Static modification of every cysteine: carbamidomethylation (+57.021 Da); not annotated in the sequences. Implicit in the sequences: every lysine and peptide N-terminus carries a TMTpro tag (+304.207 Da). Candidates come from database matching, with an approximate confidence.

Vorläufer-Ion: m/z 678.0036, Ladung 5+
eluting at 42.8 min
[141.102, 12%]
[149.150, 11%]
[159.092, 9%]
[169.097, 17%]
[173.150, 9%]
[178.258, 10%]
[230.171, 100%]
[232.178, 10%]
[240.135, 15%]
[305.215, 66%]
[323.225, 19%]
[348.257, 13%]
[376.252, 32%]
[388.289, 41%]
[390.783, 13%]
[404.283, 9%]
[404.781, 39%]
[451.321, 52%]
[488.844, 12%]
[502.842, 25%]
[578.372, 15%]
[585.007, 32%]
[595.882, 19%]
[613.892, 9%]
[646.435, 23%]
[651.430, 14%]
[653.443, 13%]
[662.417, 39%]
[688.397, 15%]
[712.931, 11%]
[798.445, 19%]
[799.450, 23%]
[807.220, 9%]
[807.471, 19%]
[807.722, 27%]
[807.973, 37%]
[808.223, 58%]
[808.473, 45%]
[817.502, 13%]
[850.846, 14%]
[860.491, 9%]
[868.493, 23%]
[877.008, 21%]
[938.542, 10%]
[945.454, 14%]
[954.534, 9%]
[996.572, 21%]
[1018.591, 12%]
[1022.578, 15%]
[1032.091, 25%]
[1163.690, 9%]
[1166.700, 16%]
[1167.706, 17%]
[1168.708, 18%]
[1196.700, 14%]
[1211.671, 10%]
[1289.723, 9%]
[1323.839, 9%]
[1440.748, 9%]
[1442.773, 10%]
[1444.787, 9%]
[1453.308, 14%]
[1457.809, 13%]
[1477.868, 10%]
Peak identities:
ion	m/z
y1 +K	451.321
y5++	578.372
y6++ +A	613.892
y7 +P	1323.839
y7++	662.417
y11++	817.502
y19++	1289.723
b1 +A	376.252
b2++ +K	404.781
b4++ +PV	502.842
b5++ +W	595.882
b7++ +YA	712.931
b10++ +GRD	877.008
b10+++	585.007
b13++ +PAA	996.572
b14++ +A	1032.091
b14+++	688.397
b10-NH3++	868.493
a1	348.257
int. PAA	240.135
Imm-W	159.092
whole tag	305.215
ID: AKPVWYAGRDPAAAPATGNKK, 0.99
Mods: only the fixed ones; Formula: C130[13C]28H253N33[15N]8O39; Calculated mass: 3384.9777 Da; Mass error: +1.2 ppm; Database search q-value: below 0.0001; From protein: 2-oxoglutarate dehydrogenase complex component E1 (Ogdh, Q60597)

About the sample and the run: Organism: Mus musculus. The sample: material: heart. For digestion, trypsin was used. Instrument: Orbitrap Fusion Lumos; fragmentation: HCD.